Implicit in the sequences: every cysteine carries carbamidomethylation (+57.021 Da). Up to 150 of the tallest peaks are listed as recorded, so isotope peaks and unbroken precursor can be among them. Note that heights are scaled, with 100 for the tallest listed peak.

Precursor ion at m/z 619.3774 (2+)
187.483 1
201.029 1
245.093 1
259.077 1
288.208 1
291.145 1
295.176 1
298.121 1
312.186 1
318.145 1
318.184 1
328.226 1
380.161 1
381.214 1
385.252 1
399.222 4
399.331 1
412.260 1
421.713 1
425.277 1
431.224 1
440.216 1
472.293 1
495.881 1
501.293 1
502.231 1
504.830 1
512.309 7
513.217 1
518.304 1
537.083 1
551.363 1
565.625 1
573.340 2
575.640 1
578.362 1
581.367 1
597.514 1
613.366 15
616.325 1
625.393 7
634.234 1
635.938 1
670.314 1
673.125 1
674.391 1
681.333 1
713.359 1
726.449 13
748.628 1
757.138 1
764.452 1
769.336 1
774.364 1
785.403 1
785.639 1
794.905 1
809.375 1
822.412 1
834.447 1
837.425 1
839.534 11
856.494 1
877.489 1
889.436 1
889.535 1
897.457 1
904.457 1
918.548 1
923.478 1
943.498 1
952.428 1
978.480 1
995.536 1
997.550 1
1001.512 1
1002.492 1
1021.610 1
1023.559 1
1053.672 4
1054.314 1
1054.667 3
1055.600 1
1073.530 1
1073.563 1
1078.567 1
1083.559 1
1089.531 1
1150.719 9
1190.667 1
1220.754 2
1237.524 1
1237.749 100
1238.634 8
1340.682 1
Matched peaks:
- 288.208: y2
- 613.366: y5
- 726.449: y6
- 839.534: y7
- 1053.672: y8
- 1150.719: y9
- 399.222: b3
- 512.309: b4
- 625.393: b5
- 381.214: b3-H2O
- 1237.749: parent
- 425.277: int. PK[hydroxyisobutyryl]I
- 1054.667: y8 iso1
Putative peptide: SPK[hydroxyisobutyryl]ILPDILR
Match probability: 90%
Modifications: hydroxyisobutyrylation on K3
Monoisotopic mass: 1236.7442 Da
Precursor error: -3.2 ppm
Bonds covered: 6 of 9
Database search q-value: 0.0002
Source protein: Cystathionine beta-synthase (Cbs, Q91WT9)
Location: 70-79
Taxon: Mus musculus
Neutral mass: 1236.740 Da

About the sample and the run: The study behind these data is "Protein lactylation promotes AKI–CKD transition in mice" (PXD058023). The sample is from Mus musculus. Sample details: material: kidney. The proteins underwent trypsin digestion. Instrument: timsTOF Pro. Fragment peaks have been charge-reduced to 1+ wherever their charge could be determined.